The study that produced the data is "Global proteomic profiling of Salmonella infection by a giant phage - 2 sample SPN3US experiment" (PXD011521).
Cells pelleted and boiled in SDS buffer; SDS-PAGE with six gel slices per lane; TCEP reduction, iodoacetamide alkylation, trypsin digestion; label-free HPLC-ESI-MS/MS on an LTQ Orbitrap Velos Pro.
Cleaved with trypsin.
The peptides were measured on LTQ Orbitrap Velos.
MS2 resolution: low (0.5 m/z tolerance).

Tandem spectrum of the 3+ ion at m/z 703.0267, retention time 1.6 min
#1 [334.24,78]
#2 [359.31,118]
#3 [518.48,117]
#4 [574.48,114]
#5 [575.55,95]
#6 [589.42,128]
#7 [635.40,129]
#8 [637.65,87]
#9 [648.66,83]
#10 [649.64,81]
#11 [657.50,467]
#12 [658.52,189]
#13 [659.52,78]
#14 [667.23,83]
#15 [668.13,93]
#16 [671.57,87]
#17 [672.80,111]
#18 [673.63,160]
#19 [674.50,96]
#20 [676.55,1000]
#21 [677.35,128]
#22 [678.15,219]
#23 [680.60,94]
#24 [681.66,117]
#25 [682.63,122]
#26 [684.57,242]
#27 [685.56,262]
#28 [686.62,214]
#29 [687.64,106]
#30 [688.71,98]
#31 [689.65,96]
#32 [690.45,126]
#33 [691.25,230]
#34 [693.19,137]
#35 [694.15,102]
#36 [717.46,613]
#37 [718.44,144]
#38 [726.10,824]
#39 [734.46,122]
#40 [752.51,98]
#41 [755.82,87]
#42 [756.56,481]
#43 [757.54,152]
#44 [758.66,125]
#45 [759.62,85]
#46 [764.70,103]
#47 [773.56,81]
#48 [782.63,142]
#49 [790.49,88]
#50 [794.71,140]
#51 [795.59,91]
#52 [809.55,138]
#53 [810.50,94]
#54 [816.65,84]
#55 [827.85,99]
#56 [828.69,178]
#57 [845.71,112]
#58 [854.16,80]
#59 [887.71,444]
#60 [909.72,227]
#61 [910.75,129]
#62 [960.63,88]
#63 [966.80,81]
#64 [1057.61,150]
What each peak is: b3+ at 334.24, y11++ at 574.48, b11++ at 589.42, b6+ at 657.50, b6+ 13C at 658.52, y13++ at 676.55, y7+ at 717.46, y7+ 13C at 718.44, y14++ at 726.10, b7+ at 756.56, b7+ 13C at 757.54, y15++ at 782.63, y8+ at 816.65, y17++ at 887.71, b9+ at 960.63
Ranking:
1) SFVPLIVGFGC(cam)NVPSVMGAR (0.90)
Modified residues: carbamidomethylation on C11; Molecular formula: C95H151N25O25S2; Calculated mass: 2106.0754 Da; Precursor error: -8.1 ppm; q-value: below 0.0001; Neutral mass: 2106.058 Da; Residues whose order the peaks leave open: S1-V3, P4-L5, G8-F9, G10-C11, P14-R20